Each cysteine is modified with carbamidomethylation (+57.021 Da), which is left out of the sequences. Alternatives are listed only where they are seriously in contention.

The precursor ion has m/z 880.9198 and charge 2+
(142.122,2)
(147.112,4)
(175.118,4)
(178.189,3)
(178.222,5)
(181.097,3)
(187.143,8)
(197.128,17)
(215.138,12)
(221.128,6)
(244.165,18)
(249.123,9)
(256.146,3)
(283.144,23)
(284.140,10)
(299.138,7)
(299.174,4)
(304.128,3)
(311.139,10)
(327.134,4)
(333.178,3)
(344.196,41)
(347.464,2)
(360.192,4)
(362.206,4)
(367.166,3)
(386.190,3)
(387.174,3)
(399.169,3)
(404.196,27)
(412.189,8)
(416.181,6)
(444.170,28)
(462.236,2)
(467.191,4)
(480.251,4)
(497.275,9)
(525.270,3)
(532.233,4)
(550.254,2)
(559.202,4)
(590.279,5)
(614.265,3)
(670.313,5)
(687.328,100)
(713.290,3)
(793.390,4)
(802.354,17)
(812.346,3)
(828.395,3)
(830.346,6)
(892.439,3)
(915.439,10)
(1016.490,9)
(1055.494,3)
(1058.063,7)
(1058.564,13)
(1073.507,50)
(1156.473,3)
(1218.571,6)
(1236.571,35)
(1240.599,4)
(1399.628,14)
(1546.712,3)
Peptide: LTFYYGTIDPWCPK
How sure: 99%
PTMs: only the fixed ones
Precursor mass error: -1.7 ppm
Explained intensity: 81%
Cleavages seen: 12 of 13
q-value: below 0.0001
Protein: Lipid droplet-associated hydrolase (LDAH, Q9H6V9)
Organism: Homo sapiens
Neutral mass: 1759.825 Da
Stretches of unproven order: L1-T2
Annotated peaks:
* 147.112 = y1
* 244.165 = y2
* 404.196 = y3
* 590.279 = y4
* 687.328 = y5
* 802.354 = y6
* 915.439 = y7
* 1016.490 = y8
* 1073.507 = y9
* 1236.571 = y10
* 1399.628 = y11
* 1546.712 = y12
* 215.138 = b2
* 362.206 = b3
* 525.270 = b4
* 387.174 = y3-NH3
* 1055.494 = y9-H2O
* 1218.571 = y10-H2O
* 197.128 = b2-H2O
* 344.196 = b3-H2O
* 828.395 = b7-H2O
* 187.143 = a2
* 497.275 = a4
* 221.128 = int TF-CO
* 249.123 = int TF
* 256.146 = int PW-CO
* 283.144 = int FY-CO
* 284.140 = int PW
* 299.138 = int YY-CO
* 311.139 = int FY
* 327.134 = int YY
* 399.169 = int DPW
* 412.189 = int TFY
* 444.170 = int PWC

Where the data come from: The sample was obtained from Homo sapiens. Recorded for this sample: material: retinal pigment epithelium, organelle-enriched fraction; clinical group: early AMD (Minnesota Grading System stage 2). The peptides result from digestion with trypsin. The instrument was Orbitrap Fusion Lumos.